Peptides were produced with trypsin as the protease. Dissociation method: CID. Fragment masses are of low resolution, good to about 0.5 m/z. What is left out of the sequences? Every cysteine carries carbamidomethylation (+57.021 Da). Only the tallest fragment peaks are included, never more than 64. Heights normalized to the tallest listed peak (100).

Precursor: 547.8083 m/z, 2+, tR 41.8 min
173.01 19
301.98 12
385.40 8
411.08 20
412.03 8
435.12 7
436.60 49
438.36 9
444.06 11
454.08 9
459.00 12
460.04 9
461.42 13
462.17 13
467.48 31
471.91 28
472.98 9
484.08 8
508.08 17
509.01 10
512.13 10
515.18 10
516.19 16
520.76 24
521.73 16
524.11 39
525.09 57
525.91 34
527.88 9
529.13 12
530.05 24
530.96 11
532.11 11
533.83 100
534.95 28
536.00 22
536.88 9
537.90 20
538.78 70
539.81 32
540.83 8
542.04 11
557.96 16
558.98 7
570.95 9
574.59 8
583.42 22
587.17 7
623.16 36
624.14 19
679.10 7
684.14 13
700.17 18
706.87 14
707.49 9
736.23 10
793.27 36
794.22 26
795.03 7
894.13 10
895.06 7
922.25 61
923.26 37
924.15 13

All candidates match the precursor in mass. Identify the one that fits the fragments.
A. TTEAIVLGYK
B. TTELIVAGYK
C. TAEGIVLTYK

Select C (TAEGIVLTYK).

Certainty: 99%
Explained peaks: 411.08 (y3) | 524.11 (y4) | 623.16 (y5) | 736.23 (y6) | 793.27 (y7) | 922.25 (y8) | 173.01 (b2) | 301.98 (b3) | 471.91 (b5) | 684.14 (b7) | 454.08 (b5-H2O) | 444.06 (a5) | 538.78 (precursor-H2O²⁺) | 412.03 (y3 isotope) | 472.98 (b5 isotope) | 624.14 (y5 isotope) | 923.26 (y8 isotope)